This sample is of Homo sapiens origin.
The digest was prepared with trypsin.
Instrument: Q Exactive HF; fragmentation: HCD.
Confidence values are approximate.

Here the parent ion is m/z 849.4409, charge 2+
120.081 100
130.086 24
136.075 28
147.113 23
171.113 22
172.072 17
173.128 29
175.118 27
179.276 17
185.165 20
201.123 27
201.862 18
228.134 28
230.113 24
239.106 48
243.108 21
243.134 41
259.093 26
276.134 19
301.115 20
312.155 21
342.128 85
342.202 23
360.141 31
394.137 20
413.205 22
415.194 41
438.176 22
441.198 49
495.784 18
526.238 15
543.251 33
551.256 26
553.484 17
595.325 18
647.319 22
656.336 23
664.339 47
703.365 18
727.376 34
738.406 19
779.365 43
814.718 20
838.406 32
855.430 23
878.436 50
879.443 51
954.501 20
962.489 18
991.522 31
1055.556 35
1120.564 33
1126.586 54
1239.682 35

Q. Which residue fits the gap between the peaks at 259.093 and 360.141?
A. Measured gap 101.048 versus residue mass 101.048: a match to threonine (T).

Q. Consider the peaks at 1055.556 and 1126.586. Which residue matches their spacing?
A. Here the gap is 71.030, a match for alanine (A) with its residue mass of 71.037.

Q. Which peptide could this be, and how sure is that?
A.
- EETVLATVQALQTASH | confident

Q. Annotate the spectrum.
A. 243.108 is y2; 259.093 is b2; 342.128 is b3-H2O; 360.141 is b3; 415.194 is y4; 441.198 is b4-H2O; 543.251 is y5; 656.336 is y6; 727.376 is y7; 838.406 is y8-NH3; 855.430 is y8; 954.501 is y9; 1055.556 is y10; 1126.586 is y11; 1239.682 is y12

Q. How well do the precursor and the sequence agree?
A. Theoretical m/z = 849.4389, thus error = +2.4 ppm.

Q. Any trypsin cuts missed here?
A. Count: 0.